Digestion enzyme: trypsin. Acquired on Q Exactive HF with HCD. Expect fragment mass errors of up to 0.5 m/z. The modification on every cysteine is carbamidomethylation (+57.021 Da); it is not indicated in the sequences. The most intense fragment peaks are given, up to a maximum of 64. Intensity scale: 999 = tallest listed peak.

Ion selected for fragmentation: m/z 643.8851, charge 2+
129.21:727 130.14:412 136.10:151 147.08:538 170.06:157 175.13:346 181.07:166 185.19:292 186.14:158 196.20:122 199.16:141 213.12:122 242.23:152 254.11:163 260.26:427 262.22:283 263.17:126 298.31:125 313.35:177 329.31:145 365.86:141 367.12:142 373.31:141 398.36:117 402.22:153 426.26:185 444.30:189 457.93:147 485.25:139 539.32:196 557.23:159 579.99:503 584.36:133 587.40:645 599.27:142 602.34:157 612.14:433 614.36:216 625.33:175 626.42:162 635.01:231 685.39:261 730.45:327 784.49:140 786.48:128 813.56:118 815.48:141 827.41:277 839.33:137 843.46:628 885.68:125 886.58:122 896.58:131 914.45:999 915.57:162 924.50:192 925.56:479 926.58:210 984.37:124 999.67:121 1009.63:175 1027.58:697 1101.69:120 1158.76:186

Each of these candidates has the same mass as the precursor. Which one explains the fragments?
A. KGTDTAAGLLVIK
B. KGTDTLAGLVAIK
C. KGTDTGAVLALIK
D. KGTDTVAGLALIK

D, i.e. KGTDTVAGLALIK. Number of matched b and y ions: 11 for A, 10 for B, 18 for C and 21 for D.

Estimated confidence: 99%
Peak identities: 129.21 -> y1-18, 147.08 -> y1, 242.23 -> y2-18, 260.26 -> y2, 373.31 -> y3, 402.22 -> b4, 426.26 -> y4-18, 444.30 -> y4, 485.25 -> b5-18, 539.32 -> y5-18, 557.23 -> y5, 579.99 -> y12^2+, 584.36 -> b6-18, 602.34 -> b6, 614.36 -> y6, 635.01 -> precursor-18^2+, 685.39 -> y7, 730.45 -> b8, 784.49 -> y8, 843.46 -> b9, 885.68 -> y9, 896.58 -> b10-18, 914.45 -> b10, 915.57 -> b10 isotope, 1009.63 -> b11-18, 1027.58 -> b11, 1101.69 -> y11, 1158.76 -> y12